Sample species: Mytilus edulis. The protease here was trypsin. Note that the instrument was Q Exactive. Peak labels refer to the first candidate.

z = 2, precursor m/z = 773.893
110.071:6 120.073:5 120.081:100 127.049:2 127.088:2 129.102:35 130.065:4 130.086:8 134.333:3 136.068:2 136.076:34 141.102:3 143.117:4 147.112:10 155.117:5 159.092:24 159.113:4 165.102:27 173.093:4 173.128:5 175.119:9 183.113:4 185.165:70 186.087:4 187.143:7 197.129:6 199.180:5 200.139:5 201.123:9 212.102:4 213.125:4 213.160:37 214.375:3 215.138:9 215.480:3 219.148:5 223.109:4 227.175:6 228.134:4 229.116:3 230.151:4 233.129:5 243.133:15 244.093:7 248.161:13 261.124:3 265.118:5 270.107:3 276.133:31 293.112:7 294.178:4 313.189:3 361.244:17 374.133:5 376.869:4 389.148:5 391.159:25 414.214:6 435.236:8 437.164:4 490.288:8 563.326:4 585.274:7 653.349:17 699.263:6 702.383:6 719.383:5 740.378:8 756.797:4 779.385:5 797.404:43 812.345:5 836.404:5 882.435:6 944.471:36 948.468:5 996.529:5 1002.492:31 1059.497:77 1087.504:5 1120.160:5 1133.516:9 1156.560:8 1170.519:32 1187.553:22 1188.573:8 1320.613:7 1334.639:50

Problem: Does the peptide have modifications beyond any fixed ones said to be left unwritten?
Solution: None.

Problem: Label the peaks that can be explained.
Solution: 147.112 (y1), 248.161 (y2), 361.244 (y3), 490.288 (y4), 653.349 (y5), 740.378 (y6), 797.404 (y7), 944.471 (y8), 1059.497 (y9), 1187.553 (y10), 1334.639 (y11), 213.160 (b2), 129.102 (y1-H2O), 130.086 (y1-NH3), 230.151 (y2-H2O), 779.385 (y7-H2O), 1170.519 (y10-NH3), 585.274 (y10-H2O²⁺), 185.165 (a2), 187.143 (internal-LT-CO), 197.129 (internal-LT-H2O), 215.138 (internal-LT), 243.133 (internal-EL), 244.093 (internal-QD), 265.118 (internal-YE-CO), 276.133 (internal-FQ), 293.112 (internal-YE), 391.159 (internal-FQD), 437.164 (internal-GSYE), 120.081 (F immonium), 136.076 (Y immonium)

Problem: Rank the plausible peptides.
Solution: IVFQDFGSYELTK
ID confidence: 99%